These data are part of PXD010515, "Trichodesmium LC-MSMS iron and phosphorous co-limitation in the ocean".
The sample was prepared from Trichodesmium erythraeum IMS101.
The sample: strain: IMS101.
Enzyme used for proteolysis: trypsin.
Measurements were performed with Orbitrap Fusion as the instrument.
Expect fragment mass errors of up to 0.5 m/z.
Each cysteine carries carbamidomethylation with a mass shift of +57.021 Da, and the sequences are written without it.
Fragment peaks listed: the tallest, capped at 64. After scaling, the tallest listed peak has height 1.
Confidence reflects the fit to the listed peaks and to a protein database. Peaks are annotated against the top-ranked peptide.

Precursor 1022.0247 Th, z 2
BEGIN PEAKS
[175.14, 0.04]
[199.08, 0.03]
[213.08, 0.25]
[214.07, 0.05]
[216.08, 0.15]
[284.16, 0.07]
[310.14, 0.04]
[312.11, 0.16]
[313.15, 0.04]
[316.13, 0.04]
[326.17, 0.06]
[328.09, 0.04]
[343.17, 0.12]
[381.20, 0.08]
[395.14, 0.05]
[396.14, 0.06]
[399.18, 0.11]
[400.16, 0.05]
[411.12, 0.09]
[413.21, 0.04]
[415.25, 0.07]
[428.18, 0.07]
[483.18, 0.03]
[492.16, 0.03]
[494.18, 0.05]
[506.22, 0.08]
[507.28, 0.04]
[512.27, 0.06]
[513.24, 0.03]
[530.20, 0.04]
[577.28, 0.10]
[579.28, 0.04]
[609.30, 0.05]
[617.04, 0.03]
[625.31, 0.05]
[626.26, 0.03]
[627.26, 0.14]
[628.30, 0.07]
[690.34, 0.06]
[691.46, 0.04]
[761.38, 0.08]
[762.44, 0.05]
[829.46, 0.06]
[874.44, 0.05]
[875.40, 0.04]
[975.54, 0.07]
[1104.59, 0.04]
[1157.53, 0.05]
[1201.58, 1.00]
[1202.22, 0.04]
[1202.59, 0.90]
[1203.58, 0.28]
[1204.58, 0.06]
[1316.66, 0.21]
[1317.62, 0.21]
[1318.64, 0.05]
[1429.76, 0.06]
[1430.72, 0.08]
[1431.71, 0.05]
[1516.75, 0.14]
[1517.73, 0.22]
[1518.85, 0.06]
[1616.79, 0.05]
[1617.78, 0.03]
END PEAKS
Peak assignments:
y1	175.14
b2-NH3	199.08
b2	216.08
b3	313.15
y3-NH3	326.17
y3	343.17
b4-NH3	411.12
b4	428.18
y4	506.22
y5	577.28
y6	690.34
y6 isotope	691.46
y7	761.38
y7 isotope	762.44
y8	874.44
y8 isotope	875.40
y9	975.54
y10	1104.59
y11	1201.58
y12	1316.66
y12 isotope	1317.62
y13	1429.76
y14	1516.75
Suggested sequence: TNPDVSLDPETLALAYPAR
Match confidence: 0.99
Modifications: none
Chemical formula: C90H143N23O31
Theoretical neutral mass: 2042.0320 Da
Mass error: +1.4 ppm
Intensity explained: 43%
Backbone bonds with an ion: 16 of 18
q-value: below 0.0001
Protein: Photosystem II extrinsic protein V (psbV, Q111E9)
Location: 72-90
Protein's organism: Trichodesmium erythraeum
Observed mass: 2042.035 Da
Order not fixed by the main ion series: T1-N2, P17-A18